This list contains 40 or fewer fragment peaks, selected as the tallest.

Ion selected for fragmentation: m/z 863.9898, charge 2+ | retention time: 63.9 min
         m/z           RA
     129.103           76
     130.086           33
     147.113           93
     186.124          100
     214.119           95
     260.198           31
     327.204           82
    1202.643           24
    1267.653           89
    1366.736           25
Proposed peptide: NVLVVIERNDDVTLK - 99%
Modifications: none
Monoisotopic mass: 1725.9625 Da
Precursor mass error: +1.5 ppm
Intensity explained: 86%
Backbone bonds with an ion: 6 of 14
Residues whose order the peaks leave open: N1-V2, I6-V12
Peak labels:
| m/z | ion |
|---|---|
| 129.103 | y1-18 |
| 130.086 | y1-17 |
| 147.113 | y1 |
| 186.124 | a2 |
| 214.119 | b2 |
| 260.198 | y2 |
| 327.204 | b3 |
| 1202.643 | y10 |
| 1366.736 | b12 |

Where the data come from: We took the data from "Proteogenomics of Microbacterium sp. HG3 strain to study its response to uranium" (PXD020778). The sample was sourced from Microbacterium sp. Recorded for this sample: strain: HG3. Digestion protease: trypsin. Acquisition was done on Q Exactive HF.